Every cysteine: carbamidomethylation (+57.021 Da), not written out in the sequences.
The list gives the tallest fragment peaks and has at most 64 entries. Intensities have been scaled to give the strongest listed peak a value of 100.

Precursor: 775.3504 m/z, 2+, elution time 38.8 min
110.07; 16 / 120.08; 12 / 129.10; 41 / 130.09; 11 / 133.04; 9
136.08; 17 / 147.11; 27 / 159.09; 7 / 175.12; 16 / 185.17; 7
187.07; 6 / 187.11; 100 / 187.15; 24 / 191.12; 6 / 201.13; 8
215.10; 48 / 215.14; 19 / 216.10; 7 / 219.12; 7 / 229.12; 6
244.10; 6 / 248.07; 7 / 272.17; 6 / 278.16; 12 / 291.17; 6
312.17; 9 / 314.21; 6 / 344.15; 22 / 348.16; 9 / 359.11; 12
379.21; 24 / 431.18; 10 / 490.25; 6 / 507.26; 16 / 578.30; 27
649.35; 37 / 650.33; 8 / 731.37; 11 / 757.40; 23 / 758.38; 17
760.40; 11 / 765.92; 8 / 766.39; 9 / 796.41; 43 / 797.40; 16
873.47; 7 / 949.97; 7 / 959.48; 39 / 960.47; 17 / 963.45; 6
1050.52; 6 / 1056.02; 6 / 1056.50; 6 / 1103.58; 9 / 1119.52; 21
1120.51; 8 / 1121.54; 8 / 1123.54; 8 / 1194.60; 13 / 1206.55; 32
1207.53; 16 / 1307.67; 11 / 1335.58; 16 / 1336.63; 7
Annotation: y1 +K (147.11) | y2 +M (278.16) | y3 +T (379.21) | y4 +Q (507.26) | y5 +A (578.30) | y6 +A (649.35) | y7 +F (796.41) | y8 +Y (959.48) | y9 +C (1119.52) | y10 +S (1206.55) | y11 +E (1335.58) | b2 +DV (215.10) | b3 +E (344.15) | b4 +S (431.18) | y1-H2O (129.10) | y1-NH3 (130.09) | y4-NH3 (490.25) | a2 (187.11) | FA-CO internal (191.12) | VE-CO internal (201.13) | FA internal (219.12) | VE internal (229.12) | SC internal (248.07) | imm F (120.08) | imm C(cam) (133.04) | imm Y (136.08)
Proposed sequence: DVESCYFAAQTMK
Estimated confidence: very high
Mods: only the fixed ones
Calculated monoisotopic mass: 1548.6589 Da
Precursor mass error: +17.7 ppm
Explained intensity: 60%
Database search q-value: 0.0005
Source protein: Transportin-3 (TNPO3, Q9Y5L0)
Protein's organism: Homo sapiens
Observed mass: 1548.686 Da
Cleavage: one end was not made by the enzyme

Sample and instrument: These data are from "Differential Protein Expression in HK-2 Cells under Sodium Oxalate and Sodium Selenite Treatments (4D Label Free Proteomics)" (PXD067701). Origin (species): Homo sapiens. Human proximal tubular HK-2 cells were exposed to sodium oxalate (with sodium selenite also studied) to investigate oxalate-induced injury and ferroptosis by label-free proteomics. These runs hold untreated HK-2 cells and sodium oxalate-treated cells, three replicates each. Conditions of this sample: strain: HK-2; material: cells. Protein cleavage by trypsin. The instrument was Q Exactive, and the fragmentation method was HCD.